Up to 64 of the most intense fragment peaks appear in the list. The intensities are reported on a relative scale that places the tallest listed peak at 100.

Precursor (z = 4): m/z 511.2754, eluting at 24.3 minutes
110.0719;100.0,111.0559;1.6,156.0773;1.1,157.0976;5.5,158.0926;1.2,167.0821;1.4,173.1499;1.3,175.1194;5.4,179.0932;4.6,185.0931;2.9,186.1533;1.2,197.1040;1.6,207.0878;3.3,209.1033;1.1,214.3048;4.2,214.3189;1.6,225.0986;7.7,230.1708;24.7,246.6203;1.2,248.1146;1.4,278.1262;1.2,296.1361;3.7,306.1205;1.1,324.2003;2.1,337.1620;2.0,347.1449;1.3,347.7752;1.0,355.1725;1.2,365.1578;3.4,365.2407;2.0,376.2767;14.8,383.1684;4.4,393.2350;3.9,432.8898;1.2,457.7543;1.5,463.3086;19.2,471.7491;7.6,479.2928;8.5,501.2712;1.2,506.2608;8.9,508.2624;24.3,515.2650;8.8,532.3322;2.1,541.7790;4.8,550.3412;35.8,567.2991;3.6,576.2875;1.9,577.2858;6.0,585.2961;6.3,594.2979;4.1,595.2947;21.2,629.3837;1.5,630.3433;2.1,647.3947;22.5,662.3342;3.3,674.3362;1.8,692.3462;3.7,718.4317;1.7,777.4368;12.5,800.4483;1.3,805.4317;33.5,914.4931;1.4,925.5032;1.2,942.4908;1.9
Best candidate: [TMT6plex]-YDSPLHSASHAPSSK[TMT6plex]
Match confidence: high, 99%
Mods: a TMT 6/10/11-plex tag on the N-terminus and a TMT 6/10/11-plex tag on K15 | Chemical formula: C84[13C]8H142N22[15N]2O28 | Share of listed intensity explained: 88% | Source protein: Actin-binding LIM protein 1 (Ablim1, Q8K4G5) | Location: 721-735 | Protein's organism: Mus musculus | Residues whose order the peaks leave open: A8-S9
Assigned peaks:
mz,ion
110.0719,Imm-H
157.0976,internal SP-28
167.0821,internal SP-18
185.0931,internal SP
197.1040,internal HS-28
207.0878,internal HS-18
209.1033,internal HA
225.0986,internal HS
230.1708,whole tag
278.1262,internal HSA-18
296.1361,internal HSA
324.2003,y4^2+
365.2407,a1
376.2767,y1
383.1684,internal HSAS
393.2350,b1
463.3086,y2
471.7491,b6^2+
506.2608,b7-18^2+
508.2624,b2
515.2650,b7^2+
532.3322,y3-18
541.7790,b8-18^2+
550.3412,y3
567.2991,a3
577.2858,b3-18
585.2961,b9-18^2+
594.2979,b9^2+
595.2947,b3
629.3837,y4-18
647.3947,y4
674.3362,b4-18
692.3462,b4
718.4317,y5
777.4368,a5
805.4317,b5
914.4931,a6
925.5032,y7-17
942.4908,b6

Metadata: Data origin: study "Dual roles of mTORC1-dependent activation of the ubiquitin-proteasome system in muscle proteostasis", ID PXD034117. Taxonomy: Mus musculus. Experimental condition: material: skeletal muscle. The proteins had been digested by trypsin. Spectra from Q Exactive HF.